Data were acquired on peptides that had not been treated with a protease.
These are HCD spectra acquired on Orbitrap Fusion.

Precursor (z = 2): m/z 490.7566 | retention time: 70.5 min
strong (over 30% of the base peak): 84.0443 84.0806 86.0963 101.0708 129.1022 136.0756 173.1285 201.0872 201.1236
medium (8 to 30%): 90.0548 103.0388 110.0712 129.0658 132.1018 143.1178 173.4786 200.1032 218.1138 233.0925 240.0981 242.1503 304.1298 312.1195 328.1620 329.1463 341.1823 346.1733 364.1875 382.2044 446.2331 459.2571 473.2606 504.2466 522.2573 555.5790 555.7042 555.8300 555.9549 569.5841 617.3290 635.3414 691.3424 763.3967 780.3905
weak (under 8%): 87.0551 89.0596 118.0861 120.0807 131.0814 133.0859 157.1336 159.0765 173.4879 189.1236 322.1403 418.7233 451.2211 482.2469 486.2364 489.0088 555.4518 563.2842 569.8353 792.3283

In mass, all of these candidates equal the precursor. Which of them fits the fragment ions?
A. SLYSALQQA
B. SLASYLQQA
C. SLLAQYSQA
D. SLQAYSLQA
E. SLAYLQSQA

Choose A, SLYSALQQA.

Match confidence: secure
Explained peaks:
* 84.0443 = immonium Q-NH3
* 86.0963 = immonium L/I
* 90.0548 = y_1
* 101.0708 = immonium Q
* 131.0814 = internal SA-CO
* 136.0756 = immonium Y
* 159.0765 = internal SA
* 173.1285 = a_2
* 200.1032 = y_2-H2O
* 201.0872 = y_2-NH3
* 201.1236 = b_2
* 218.1138 = y_2
* 242.1503 = internal LQ
* 304.1298 = internal YSA-H2O
* 322.1403 = internal YSA
* 328.1620 = y_3-H2O
* 329.1463 = y_3-NH3
* 346.1733 = y_3
* 364.1875 = b_3
* 451.2211 = b_4
* 459.2571 = y_4
* 482.2469 = prec-NH3++
* 504.2466 = b_5-H2O
* 522.2573 = b_5
* 617.3290 = y_6
* 635.3414 = b_6
* 763.3967 = b_7
* 780.3905 = y_7